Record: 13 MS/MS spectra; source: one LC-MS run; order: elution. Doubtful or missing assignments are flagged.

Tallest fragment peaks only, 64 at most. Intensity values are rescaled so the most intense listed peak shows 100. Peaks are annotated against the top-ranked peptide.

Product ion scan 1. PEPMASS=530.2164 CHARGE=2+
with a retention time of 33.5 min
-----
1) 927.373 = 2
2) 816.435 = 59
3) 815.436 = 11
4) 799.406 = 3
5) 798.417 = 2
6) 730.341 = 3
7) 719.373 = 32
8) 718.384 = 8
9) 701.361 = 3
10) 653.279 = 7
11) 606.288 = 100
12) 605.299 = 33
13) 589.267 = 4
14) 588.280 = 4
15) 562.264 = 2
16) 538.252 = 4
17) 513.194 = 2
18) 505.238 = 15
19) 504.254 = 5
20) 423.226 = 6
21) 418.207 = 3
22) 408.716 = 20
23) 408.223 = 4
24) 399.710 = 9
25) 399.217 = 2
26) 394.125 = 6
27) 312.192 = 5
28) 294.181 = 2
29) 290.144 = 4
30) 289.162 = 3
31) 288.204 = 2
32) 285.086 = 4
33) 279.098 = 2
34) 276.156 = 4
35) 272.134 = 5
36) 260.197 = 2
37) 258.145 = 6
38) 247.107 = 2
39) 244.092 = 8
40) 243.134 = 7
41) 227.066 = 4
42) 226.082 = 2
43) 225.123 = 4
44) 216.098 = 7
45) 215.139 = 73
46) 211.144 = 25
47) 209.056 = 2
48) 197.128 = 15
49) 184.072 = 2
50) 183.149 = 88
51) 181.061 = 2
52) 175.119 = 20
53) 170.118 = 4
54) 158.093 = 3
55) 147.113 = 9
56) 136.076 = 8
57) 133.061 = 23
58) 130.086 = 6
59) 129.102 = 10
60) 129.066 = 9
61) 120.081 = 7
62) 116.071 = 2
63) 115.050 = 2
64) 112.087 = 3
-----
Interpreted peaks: y1 at 147.113 | y2 at 276.156 | y3 at 423.226 | y4 at 538.252 | y5 at 653.279 | b2 at 244.092 | y1-H2O at 129.102 | y1-NH3 at 130.086 | y2-H2O at 258.145 | y7-NH3 at 927.373 | b2-H2O at 226.082 | b2-NH3 at 227.066 | a2 at 216.098 | immonium F at 120.081 | immonium Y at 136.076
Leading candidate: DQYDDFEK - probable
Chemical formula: C46H62N10O19
Theoretical neutral mass: 1058.4193 Da
Intensity explained: 12%
Backbone bonds with an ion: 6 of 7
Species: Cupriavidus metallidurans
Measured neutral mass: 1058.418 Da
Another precursor seems to contribute: EIPITSQNR (2+, m/z 529.29): y1 at 175.119 | b2 at 243.134 | y2 at 289.162 | y4 at 504.254 | y5 at 605.299 | y6 at 718.384 | y7 at 815.436

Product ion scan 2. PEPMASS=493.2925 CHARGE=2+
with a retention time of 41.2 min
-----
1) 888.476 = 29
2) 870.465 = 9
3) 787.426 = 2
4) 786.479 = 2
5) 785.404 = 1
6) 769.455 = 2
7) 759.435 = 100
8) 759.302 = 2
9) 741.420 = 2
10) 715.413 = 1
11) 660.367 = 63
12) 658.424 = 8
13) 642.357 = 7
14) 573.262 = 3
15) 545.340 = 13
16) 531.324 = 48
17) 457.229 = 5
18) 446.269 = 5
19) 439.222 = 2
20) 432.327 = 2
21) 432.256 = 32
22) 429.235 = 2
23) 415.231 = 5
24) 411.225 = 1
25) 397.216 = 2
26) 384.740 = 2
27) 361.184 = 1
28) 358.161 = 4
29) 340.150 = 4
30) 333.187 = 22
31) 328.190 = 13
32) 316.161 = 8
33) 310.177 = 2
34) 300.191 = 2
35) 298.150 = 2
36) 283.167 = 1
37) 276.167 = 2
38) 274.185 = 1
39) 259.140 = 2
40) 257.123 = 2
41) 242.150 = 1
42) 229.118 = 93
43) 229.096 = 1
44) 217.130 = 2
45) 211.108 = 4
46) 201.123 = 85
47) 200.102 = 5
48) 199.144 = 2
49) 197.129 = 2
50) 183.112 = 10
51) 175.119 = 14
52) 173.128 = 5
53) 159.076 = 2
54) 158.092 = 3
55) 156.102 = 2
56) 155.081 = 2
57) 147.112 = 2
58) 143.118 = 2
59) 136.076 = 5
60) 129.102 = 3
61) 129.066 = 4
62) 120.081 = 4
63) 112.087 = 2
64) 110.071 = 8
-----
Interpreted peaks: y1 at 175.119 | y3 at 333.187 | y4 at 446.269 | y5 at 545.340 | y6 at 658.424 | y7 at 786.479 | b2 at 129.066 | b3 at 200.102 | y1-NH3 at 158.092 | y3-NH3 at 316.161 | y7-NH3 at 769.455 | y7-H2O 2+ at 384.740 | immonium R-NH3 at 112.087
Leading candidate: AGAQIVITGR - probable
Chemical formula: C42H76N14O13
Theoretical neutral mass: 984.5716 Da
Intensity explained: 14%
Backbone bonds with an ion: 7 of 9
Species: Cupriavidus metallidurans
Measured neutral mass: 984.570 Da
Another precursor seems to contribute: VEVEVVGTR (2+, m/z 494.28): b2 at 229.118 | y2 at 276.167 | y4 at 432.256 | b4 at 457.229 | y5 at 531.324 | y6 at 660.367 | y7 at 759.435 | y8 at 888.476

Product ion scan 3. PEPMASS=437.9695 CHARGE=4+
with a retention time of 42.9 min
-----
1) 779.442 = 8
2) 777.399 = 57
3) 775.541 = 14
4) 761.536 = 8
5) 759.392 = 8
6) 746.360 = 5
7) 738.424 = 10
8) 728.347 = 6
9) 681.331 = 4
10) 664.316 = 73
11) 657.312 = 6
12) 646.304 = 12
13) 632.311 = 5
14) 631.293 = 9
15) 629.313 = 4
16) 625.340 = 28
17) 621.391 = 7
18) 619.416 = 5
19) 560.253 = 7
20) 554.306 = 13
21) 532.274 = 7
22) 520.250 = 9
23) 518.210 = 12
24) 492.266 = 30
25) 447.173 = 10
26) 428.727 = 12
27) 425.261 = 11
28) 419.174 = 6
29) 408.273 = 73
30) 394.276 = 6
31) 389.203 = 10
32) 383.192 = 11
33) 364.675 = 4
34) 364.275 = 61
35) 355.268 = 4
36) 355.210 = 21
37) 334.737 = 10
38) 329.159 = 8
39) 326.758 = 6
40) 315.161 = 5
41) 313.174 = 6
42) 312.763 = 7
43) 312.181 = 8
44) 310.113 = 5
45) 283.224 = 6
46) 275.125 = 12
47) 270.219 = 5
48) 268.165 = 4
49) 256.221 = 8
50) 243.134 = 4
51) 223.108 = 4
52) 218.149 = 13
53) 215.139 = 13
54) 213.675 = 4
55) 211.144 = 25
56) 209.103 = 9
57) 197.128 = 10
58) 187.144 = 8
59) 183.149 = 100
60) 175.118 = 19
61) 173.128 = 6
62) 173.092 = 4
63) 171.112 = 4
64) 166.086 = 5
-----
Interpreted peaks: y1 at 175.118 | y2 at 312.181 | y3 at 425.261 | y4 at 554.306 | y5 at 625.340 | y5 2+ at 313.174 | y6 at 738.424 | b2 at 243.134 | a2 at 215.139
Leading candidate: LETHNDEATLAELHR - probable
Chemical formula: C73H117N23O27
Theoretical neutral mass: 1747.8489 Da
Intensity explained: 13%
Backbone bonds with an ion: 7 of 14
Species: Cupriavidus metallidurans
Measured neutral mass: 1747.849 Da

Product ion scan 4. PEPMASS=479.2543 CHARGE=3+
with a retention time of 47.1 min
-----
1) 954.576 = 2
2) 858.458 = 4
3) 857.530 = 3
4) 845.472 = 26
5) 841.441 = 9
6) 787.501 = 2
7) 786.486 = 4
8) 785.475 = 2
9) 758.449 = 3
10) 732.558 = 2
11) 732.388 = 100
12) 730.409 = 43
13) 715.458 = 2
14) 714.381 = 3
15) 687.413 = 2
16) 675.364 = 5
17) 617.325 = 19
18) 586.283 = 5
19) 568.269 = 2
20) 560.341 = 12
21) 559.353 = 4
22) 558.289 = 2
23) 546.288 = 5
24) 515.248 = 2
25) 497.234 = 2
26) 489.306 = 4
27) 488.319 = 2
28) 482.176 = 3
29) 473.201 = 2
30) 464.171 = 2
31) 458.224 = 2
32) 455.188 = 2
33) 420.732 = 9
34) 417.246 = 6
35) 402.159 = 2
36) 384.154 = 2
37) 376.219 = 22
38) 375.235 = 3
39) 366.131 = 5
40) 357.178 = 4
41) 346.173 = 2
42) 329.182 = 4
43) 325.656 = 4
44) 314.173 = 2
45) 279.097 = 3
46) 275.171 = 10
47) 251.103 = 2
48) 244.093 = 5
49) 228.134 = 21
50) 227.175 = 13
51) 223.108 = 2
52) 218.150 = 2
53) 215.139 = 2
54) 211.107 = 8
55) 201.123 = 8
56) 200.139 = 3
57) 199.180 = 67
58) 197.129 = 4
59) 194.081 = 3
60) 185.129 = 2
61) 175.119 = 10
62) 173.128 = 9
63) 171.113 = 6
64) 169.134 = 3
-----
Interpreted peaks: y1 at 175.119 | y3 at 375.235 | y4 at 488.319 | y5 at 559.353 | y6 at 687.413 | y7 at 758.449 | y8 at 857.530 | y9 at 954.576 | b4 at 482.176 | b4-H2O at 464.171
Leading candidate: C(cam)PSHPVAQALLSR - probable
Chemical formula: C61H102N20O18S
Theoretical neutral mass: 1434.7402 Da
Intensity explained: 6%
Backbone bonds with an ion: 8 of 12
Species: Cupriavidus metallidurans
Measured neutral mass: 1434.741 Da
Another precursor seems to contribute: IIGDAITGAK (2+, m/z 479.78): y2 at 218.150 | b2 at 227.175 | y3 at 275.171 | y4 at 376.219 | y5 at 489.306 | y6 at 560.341 | y7 at 675.364 | y8 at 732.388 | y9 at 845.472

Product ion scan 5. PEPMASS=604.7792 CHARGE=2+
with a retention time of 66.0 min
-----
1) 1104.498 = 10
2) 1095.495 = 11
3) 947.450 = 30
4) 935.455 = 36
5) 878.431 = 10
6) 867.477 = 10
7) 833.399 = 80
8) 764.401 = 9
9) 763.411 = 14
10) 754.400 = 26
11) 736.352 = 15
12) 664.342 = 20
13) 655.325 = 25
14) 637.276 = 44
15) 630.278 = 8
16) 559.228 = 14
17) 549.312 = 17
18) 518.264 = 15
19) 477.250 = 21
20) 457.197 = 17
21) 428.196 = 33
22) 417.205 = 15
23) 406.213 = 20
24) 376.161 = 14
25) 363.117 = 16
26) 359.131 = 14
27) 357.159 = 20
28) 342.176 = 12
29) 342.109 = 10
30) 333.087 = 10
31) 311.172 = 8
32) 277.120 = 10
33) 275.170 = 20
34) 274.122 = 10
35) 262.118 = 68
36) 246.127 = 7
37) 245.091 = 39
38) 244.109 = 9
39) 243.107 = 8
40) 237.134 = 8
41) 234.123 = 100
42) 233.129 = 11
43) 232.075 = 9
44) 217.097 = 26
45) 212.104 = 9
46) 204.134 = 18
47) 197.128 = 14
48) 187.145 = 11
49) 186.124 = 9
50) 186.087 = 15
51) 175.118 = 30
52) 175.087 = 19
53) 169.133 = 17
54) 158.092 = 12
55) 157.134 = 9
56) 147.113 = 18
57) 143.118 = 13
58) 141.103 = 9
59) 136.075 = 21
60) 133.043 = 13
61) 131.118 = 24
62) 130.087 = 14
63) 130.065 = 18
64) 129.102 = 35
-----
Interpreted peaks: y1 at 147.113 | y2 at 204.134 | y3 at 275.170 | y4 at 406.213 | y5 at 477.250 | y6 at 637.276 | y7 at 736.352 | y8 at 833.399 | y8 2+ at 417.205 | y9 at 947.450 | b2 at 262.118 | b3 at 376.161 | y1-H2O at 129.102 | y1-NH3 at 130.087 | y2-H2O at 186.124 | b2-H2O at 244.109 | b2-NH3 at 245.091 | b3-NH3 at 359.131 | a2 at 234.123 | PV-CO internal at 169.133 | PV internal at 197.128 | NP internal at 212.104 | C(cam)A internal at 232.075 | AMA internal at 274.122 | NPV internal at 311.172 | PVC(cam) internal at 357.159 | C(cam)AM internal at 363.117 | PVC(cam)A internal at 428.196 | PVC(cam)AMA internal at 630.278 | immonium C(cam) at 133.043
Leading candidate: NFNPVC(cam)AMAGK - secure
Chemical formula: C51H81N15O15S2
Theoretical neutral mass: 1207.5478 Da
Intensity explained: 59%
Backbone bonds with an ion: 9 of 10
Species: Cupriavidus metallidurans
Measured neutral mass: 1207.544 Da

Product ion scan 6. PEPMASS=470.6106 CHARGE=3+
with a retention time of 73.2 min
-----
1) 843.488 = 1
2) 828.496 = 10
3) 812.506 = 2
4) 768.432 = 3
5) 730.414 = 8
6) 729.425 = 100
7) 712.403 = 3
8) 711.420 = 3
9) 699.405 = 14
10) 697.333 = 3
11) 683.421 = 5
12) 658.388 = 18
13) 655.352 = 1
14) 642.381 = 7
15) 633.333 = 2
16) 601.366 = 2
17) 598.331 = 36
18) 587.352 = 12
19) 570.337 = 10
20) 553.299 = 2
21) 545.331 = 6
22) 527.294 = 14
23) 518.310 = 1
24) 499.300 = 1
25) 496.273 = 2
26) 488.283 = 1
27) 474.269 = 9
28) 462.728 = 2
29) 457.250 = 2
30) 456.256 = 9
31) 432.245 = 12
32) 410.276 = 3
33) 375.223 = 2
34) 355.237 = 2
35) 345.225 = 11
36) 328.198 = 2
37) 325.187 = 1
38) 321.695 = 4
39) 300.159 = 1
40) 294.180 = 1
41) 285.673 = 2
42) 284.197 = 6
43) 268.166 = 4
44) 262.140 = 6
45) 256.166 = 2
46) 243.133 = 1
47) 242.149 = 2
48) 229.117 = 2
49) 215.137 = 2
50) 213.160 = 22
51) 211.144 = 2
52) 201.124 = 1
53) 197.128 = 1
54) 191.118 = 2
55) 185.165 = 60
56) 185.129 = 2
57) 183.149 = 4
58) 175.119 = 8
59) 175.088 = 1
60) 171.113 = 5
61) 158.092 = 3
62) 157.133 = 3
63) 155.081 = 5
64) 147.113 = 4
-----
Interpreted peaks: y1 at 147.113 | y2 at 262.140 | y3 at 375.223 | y4 at 432.245 | y5 at 545.331 | y6 at 642.381 | y6 2+ at 321.695 | y7 at 699.405 | b4 at 456.256 | b5 at 527.294 | b6 at 598.331 | b7 at 711.420 | b8 at 768.432 | a5 at 499.300 | a6 at 570.337 | a7 at 683.421 | AIG internal at 242.149 | AAI internal at 256.166 | IGP internal at 268.166 | GPLG internal at 325.187 | PLGLD internal at 496.273
Leading candidate: LRADAAIGPLGLDK - secure
Chemical formula: C62H108N18O19
Theoretical neutral mass: 1408.8038 Da
Intensity explained: 31%
Backbone bonds with an ion: 10 of 13
Species: Cupriavidus metallidurans
Measured neutral mass: 1408.810 Da
Another precursor seems to contribute: LVAALEGLR (2+, m/z 471.29): y1 at 175.119 | b2 at 213.160 | b3 at 284.197 | y3 at 345.225 | y4 at 474.269 | y5 at 587.352 | y6 at 658.388 | y7 at 729.425 | y8 at 828.496

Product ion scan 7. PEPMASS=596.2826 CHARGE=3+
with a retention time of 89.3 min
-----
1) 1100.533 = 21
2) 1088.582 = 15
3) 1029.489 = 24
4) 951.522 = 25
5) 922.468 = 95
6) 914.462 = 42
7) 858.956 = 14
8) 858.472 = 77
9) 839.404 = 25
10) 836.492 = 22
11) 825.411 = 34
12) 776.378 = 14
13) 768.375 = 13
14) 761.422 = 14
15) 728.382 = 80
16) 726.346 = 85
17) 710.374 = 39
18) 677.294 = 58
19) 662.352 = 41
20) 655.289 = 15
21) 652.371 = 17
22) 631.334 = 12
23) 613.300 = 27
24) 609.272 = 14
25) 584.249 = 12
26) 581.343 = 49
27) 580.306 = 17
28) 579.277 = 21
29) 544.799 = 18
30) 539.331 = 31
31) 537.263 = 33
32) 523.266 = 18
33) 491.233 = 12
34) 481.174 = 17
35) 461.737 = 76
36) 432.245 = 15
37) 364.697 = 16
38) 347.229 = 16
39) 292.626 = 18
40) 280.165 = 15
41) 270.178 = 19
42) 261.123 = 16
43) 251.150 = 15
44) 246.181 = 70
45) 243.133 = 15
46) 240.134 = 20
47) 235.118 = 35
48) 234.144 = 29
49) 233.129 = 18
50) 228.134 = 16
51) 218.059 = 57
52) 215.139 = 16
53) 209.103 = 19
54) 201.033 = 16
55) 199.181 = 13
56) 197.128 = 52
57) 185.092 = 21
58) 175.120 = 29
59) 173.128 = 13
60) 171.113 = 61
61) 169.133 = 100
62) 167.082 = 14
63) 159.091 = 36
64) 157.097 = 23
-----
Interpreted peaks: y1 at 175.120 | y5 at 631.334 | y6 at 728.382 | y6 2+ at 364.697 | y7 at 914.462 | y8 at 1029.489 | y9 at 1100.533 | b2 at 218.059 | y6-H2O at 710.374 | y14-H2O 2+ at 776.378 | immonium W at 159.091
Leading candidate: GC(cam)LEAGVADWPAHFTR - probable
Chemical formula: C79H115N23O23S
Theoretical neutral mass: 1785.8257 Da
Intensity explained: 19%
Backbone bonds with an ion: 7 of 15
Species: Cupriavidus metallidurans
Measured neutral mass: 1785.826 Da

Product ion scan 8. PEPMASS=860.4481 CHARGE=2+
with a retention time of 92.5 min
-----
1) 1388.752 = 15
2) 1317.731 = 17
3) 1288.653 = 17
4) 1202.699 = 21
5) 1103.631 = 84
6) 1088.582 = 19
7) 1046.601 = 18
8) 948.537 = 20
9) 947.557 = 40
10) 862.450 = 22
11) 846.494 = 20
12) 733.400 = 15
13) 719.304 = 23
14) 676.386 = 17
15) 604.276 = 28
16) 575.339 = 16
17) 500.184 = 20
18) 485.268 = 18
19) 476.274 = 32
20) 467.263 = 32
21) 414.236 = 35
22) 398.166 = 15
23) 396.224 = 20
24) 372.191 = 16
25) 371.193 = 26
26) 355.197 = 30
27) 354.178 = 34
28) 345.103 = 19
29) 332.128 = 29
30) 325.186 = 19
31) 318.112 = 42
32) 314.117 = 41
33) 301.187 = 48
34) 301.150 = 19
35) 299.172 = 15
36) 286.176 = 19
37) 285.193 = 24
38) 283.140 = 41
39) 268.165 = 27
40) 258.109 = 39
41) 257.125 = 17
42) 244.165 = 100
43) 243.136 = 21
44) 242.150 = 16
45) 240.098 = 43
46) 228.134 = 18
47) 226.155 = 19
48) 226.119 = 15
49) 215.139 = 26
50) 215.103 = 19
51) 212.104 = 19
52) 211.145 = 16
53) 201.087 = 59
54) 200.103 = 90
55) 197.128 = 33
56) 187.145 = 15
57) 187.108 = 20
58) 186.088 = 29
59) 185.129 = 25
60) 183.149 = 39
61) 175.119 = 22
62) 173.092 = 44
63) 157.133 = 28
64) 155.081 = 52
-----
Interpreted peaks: y4 at 476.274 | y5 at 575.339 | y6 at 676.386 | y8 at 846.494 | y10 at 1046.601 | y11 at 1103.631 | y12 at 1202.699 | y13 at 1317.731 | y14 at 1388.752 | b2 at 201.087 | b3 at 332.128 | b3-H2O at 314.117 | b5-H2O at 500.184 | a2 at 173.092 | MAD internal at 318.112 | DVGV internal at 371.193
Leading candidate: EAMADVGVTGLTVTEVK - secure
Chemical formula: C73H126N18O27S
Theoretical neutral mass: 1718.8761 Da
Intensity explained: 27%
Backbone bonds with an ion: 10 of 16
Species: Cupriavidus metallidurans
Measured neutral mass: 1718.882 Da

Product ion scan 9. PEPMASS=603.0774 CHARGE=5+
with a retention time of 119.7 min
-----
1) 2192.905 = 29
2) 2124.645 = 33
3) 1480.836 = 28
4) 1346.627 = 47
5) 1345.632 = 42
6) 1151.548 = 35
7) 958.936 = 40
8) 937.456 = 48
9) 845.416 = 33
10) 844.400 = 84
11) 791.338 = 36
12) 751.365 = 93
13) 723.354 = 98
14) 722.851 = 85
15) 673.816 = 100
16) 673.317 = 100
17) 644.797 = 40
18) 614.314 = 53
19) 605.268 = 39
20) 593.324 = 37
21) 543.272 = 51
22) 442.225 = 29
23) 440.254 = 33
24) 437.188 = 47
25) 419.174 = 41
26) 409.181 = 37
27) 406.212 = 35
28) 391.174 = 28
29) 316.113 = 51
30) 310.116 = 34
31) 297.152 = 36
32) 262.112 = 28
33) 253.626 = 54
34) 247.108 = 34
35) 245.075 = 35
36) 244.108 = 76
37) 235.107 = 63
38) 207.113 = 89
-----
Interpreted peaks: y3 at 406.212 | y4 at 543.272 | y5 at 614.314 | y6 at 751.365 | y7 at 937.456 | y9 at 1151.548 | y10 2+ at 644.797 | y11 at 1345.632 | y11 2+ at 673.317 | y12 2+ at 722.851 | y14 2+ at 844.400 | b4 at 437.188 | b6 at 605.268 | b4-H2O at 419.174 | YA-CO internal at 207.113 | YA internal at 235.107 | GW internal at 244.108 | ED internal at 245.075 | GHD internal at 310.116 | AED internal at 316.113 | VGHD internal at 409.181 | y11 2+ iso1 at 673.816 | y12 2+ iso1 at 723.354 | y11 iso1 at 1346.627
Leading candidate: FGMTPAQYAEDLGWVGHDVWHAHC(cam)VK - probable
Chemical formula: C137H191N37O37S2
Theoretical neutral mass: 3010.3643 Da
Intensity explained: 75%
Backbone bonds with an ion: 12 of 25
Species: Cupriavidus metallidurans
Measured neutral mass: 3010.351 Da

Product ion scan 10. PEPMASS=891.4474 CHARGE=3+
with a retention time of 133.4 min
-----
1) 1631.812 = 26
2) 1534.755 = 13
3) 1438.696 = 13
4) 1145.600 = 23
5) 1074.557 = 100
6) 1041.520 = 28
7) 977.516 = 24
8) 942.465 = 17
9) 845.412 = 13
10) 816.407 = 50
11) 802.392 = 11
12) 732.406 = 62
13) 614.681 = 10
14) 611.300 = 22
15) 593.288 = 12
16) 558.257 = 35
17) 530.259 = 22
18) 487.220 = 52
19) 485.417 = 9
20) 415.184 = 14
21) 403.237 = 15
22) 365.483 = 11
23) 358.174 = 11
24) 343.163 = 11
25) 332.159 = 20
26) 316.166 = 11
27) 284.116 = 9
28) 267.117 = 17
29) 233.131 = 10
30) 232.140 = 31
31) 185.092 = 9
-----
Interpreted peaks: y6 at 732.406 | y9 at 977.516 | y10 at 1074.557 | y11 at 1145.600 | y14 at 1534.755 | y15 at 1631.812 | y15 2+ at 816.407 | b4 at 415.184 | b6 at 611.300 | b9 at 942.465 | b10 at 1041.520 | b6-H2O at 593.288 | PS internal at 185.092 | PAY internal at 332.159 | APSS internal at 343.163 | PPYE internal at 487.220 | PPYEA internal at 558.257
Leading candidate: EGLDPVPAYVPPYEAPSSAPELFAR - probable
Chemical formula: C124H182N28O38
Theoretical neutral mass: 2671.3170 Da
Intensity explained: 73%
Backbone bonds with an ion: 9 of 24
Species: Cupriavidus metallidurans
Measured neutral mass: 2671.320 Da

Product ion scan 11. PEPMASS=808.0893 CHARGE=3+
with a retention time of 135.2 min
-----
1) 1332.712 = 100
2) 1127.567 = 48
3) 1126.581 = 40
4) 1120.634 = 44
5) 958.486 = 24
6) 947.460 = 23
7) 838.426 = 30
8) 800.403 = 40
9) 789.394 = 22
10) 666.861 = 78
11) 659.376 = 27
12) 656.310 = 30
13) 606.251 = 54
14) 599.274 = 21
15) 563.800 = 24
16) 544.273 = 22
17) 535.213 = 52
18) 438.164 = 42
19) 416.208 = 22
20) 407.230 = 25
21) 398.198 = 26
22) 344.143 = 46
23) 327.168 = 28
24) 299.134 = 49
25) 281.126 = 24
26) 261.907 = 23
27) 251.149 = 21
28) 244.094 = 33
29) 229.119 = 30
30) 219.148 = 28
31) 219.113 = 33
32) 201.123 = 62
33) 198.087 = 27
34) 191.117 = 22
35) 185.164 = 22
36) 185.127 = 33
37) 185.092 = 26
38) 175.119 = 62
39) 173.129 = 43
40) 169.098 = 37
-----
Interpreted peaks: y1 at 175.119 | y5 at 659.376 | y9 at 1120.634 | y11 at 1332.712 | y11 2+ at 666.861 | y14 2+ at 838.426 | b5 at 416.208 | b3-H2O at 198.087 | b4-H2O at 299.134 | b5-H2O at 398.198 | VED internal at 344.143
Leading candidate: GGTTVIAFVEDPDGYKIELIER - probable
Chemical formula: C109H172N26O36
Theoretical neutral mass: 2421.2428 Da
Intensity explained: 35%
Backbone bonds with an ion: 6 of 21
Species: Cupriavidus metallidurans
Measured neutral mass: 2421.246 Da

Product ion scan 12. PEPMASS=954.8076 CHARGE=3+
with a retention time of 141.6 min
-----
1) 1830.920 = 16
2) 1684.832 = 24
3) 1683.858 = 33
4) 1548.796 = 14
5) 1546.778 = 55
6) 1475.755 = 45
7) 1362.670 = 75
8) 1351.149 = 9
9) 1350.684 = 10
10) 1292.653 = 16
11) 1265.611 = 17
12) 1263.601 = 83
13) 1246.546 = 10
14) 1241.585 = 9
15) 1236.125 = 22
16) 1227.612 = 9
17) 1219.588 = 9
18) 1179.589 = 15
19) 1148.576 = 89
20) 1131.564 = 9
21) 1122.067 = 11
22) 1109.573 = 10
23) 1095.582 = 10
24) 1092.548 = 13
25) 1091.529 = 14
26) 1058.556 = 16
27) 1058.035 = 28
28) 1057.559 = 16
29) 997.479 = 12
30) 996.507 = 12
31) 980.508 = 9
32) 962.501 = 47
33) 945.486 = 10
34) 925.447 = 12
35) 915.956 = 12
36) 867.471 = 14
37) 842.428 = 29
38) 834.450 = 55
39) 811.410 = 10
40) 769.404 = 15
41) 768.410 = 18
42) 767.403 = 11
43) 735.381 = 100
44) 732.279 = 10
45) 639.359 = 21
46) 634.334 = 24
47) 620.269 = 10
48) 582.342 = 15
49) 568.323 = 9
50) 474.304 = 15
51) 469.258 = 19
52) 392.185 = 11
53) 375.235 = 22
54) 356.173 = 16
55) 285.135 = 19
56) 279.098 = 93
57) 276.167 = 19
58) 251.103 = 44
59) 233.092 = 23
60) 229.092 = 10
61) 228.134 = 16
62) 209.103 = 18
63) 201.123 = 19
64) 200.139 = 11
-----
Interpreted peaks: y2 at 276.167 | y3 at 375.235 | y4 at 474.304 | y5 at 634.334 | y6 at 735.381 | y7 at 834.450 | y8 at 962.501 | y10 at 1148.576 | y11 at 1263.601 | y12 at 1362.670 | y13 at 1475.755 | y14 at 1546.778 | y15 at 1683.858 | y15 2+ at 842.428 | y16 at 1830.920 | y16 2+ at 915.956 | y19 2+ at 1057.559 | y20 2+ at 1122.067 | y22 2+ at 1236.125 | y23 2+ at 1292.653 | b2 at 279.098 | b3 at 392.185 | b5 at 620.269 | y8-NH3 at 945.486 | y22-NH3 2+ at 1227.612 | b6-NH3 at 732.279 | a2 at 251.103 | IN-CO internal at 200.139 | VT internal at 201.123 | HA internal at 209.103 | IN internal at 228.134 | NN internal at 229.092 | FH internal at 285.135 | FHA internal at 356.173 | LFHA internal at 469.258
Leading candidate: YDINNEGLLFHAIVDGEQVTC(cam)VVTR - secure
Chemical formula: C125H196N34O41S
Theoretical neutral mass: 2861.4018 Da
Intensity explained: 74%
Backbone bonds with an ion: 18 of 24
Species: Cupriavidus metallidurans
Measured neutral mass: 2861.401 Da

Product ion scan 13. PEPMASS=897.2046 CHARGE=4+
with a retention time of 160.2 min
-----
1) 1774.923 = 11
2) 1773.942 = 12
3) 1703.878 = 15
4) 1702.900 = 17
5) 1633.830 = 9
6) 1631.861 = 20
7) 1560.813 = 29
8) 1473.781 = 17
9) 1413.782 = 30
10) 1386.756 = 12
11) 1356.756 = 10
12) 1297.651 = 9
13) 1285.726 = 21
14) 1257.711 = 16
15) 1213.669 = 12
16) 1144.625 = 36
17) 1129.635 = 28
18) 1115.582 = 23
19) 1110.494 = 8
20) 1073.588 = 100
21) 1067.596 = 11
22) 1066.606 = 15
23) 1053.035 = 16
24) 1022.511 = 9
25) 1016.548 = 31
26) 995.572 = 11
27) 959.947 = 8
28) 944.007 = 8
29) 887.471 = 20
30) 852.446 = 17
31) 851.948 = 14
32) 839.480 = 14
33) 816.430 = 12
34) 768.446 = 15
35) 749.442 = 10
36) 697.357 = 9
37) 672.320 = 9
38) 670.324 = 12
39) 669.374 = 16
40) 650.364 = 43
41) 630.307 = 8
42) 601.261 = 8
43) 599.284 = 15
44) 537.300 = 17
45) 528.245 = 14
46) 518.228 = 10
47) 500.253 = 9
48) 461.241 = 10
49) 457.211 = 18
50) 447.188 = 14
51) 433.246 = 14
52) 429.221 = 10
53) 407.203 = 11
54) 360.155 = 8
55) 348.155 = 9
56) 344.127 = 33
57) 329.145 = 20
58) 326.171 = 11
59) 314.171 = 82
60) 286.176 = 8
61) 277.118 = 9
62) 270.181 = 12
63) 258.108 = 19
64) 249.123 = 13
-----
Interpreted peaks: y6 at 650.364 | y7 at 749.442 | y9 at 995.572 | y10 at 1066.606 | y11 at 1213.669 | y19 2+ at 1053.035 | b7 at 672.320 | b3-H2O at 258.108 | b4-H2O at 329.145 | b16-H2O at 1560.813
Leading candidate: STSAPDIPTIAEQGLPGYEATSWFAVFVPAHTPK - uncertain
Measured neutral mass: 3584.789 Da
Another precursor seems to contribute: LAEFPDMLAAASSELAPHAVAFYLR (3+, m/z 897.46): b3 at 314.171 | b4 at 461.241 | y5 at 669.374 | y6 at 768.446 | y7 at 839.480 | y9 at 1073.588 | y10 at 1144.625 | y11 at 1257.711 | y12 at 1386.756 | y13 at 1473.781 | y15 at 1631.861 | y16 at 1702.900 | y17 at 1773.942

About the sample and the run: Sample source (organism): Cupriavidus metallidurans CH34. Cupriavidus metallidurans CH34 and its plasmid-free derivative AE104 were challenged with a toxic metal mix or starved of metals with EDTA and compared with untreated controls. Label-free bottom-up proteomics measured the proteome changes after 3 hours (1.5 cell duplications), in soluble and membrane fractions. Conditions of this sample: medium: Tris-buffered mineral salt medium with sodium gluconate. The protein sample was treated with trypsin for digestion. Recorded with HCD fragmentation (instrument: Orbitrap Exploris 480).